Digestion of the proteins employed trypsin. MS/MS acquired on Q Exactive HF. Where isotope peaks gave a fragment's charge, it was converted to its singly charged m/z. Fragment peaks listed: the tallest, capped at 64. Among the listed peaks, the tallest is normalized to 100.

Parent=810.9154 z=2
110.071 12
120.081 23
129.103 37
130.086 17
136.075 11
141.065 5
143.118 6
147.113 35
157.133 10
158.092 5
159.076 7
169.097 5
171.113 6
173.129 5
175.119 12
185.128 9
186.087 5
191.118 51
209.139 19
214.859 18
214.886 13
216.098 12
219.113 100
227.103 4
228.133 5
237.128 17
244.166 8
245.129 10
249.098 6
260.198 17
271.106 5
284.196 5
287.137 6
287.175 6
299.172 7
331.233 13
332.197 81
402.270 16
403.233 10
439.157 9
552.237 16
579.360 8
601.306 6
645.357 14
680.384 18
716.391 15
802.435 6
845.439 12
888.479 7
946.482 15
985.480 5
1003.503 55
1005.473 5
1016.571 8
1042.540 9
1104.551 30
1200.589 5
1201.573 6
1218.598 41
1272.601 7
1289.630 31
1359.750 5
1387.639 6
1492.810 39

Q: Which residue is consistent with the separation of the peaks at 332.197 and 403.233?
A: The gap amounts to 71.036; the matching residue is alanine (A) at residue mass 71.037.

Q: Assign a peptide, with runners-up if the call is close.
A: AFLANTGTEANEAAIK (0.99)

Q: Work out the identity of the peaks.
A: y1 (147.113), y2 (260.198), y3 (331.233), y4 (402.270), y6 (645.357), y7 (716.391), y8 (845.439), y9 (946.482), y10 (1003.503), y11 (1104.551), y12 (1218.598), y13 (1289.630), b2 (219.113), b3 (332.197), b4 (403.233), y1-H2O (129.103), y1-NH3 (130.086), y12-H2O (1200.589), y12-NH3 (1201.573), a2 (191.118), int TG-H2O (141.065), int LA-CO (157.133), int AN-CO (158.092), int TG (159.076), int LA (185.128), int AN (186.087), int NT (216.098), int LAN (299.172), Imm-F (120.081)

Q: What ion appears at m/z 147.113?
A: The ion y1 gives the peak at m/z 147.113; it corresponds to the last residue (K), charge 1+.